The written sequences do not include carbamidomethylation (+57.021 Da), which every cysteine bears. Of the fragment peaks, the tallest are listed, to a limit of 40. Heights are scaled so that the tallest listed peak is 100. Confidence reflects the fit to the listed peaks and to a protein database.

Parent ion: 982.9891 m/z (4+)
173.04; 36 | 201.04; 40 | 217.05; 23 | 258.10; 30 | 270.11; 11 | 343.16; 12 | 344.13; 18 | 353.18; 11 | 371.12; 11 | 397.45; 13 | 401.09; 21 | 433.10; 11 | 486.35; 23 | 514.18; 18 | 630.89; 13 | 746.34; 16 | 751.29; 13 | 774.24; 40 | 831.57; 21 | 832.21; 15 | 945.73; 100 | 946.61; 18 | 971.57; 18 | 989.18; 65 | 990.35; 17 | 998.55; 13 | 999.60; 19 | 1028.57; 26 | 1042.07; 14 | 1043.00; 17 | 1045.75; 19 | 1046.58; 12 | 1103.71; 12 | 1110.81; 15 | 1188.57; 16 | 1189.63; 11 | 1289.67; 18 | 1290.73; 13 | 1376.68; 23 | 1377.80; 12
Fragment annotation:
746.34	y6
971.57	y8 +PK
486.35	y8^2+
1028.57	y9 +G
1188.57	y10 +C
1289.67	y11 +T
1376.68	y12 +S
774.24	y14^2+ +GI
831.57	y15^2+ +D
945.73	y17^2+ +PM
989.18	y18^2+ +S
1045.75	y19^2+ +L
201.04	b2 +SL
258.10	b3 +G
371.12	b4 +L
270.11	y2-H2O
353.18	b4-H2O
173.04	a2
1290.73	y11 isotope
1377.80	y12 isotope
Possible peptides:
* SLGLALSHPFSPSLTDTDLSPMDGISTCGPKEEVTLR: probable, 90%
Chemical formula: C169H274N44O59S2
Monoisotopic mass: 3927.9234 Da
Precursor mass error: +1.0 ppm
Backbone bonds with an ion: 14 of 36
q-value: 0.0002

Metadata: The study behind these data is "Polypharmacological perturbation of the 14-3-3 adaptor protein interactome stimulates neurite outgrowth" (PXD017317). In terms of species, the sample is from Rattus norvegicus. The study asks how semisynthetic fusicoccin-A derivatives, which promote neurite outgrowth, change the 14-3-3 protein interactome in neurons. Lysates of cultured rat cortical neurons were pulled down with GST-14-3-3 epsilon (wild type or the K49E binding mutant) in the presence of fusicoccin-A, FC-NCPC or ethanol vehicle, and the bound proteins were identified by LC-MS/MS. Experimental condition: material: cortical neuron lysate; time: 7 days in vitro; extract: GST-14-3-3 epsilon pull-down. The digestion used trypsin. The mass spectrometer used for acquisition was Orbitrap Fusion. Fragments were measured at unit resolution, so match them within 0.5 m/z.